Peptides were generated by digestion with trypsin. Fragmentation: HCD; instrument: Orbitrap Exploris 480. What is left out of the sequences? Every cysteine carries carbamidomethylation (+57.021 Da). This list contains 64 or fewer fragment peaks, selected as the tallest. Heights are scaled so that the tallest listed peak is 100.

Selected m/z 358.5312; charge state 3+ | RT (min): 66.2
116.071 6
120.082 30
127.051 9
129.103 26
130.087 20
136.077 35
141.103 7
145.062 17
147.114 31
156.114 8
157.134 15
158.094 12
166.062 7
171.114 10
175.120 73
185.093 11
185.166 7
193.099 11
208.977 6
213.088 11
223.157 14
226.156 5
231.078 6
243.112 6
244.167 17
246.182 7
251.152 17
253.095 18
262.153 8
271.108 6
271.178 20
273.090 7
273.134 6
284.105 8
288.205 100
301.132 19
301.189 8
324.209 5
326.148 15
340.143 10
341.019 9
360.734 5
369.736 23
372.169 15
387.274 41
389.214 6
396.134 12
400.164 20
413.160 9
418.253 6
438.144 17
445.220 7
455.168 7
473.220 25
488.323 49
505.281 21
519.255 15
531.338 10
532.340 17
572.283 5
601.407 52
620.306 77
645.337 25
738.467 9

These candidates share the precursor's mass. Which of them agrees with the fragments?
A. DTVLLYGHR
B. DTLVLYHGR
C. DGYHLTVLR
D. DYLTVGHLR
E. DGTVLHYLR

Candidate C: DGYHLTVLR. Matched ions (b and y): 2 for A, 2 for B, 7 for C, 2 for D and 2 for E.

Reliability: 99%
Assignments: 175.12 y1; 288.21 y2; 387.27 y3; 488.32 y4; 601.41 y5; 738.47 y6; 369.74 y6++; 158.09 y1-NH3; 271.18 y2-NH3; 360.73 y6-H2O++; 455.17 b4-H2O; 145.06 a2; 136.08 Imm-Y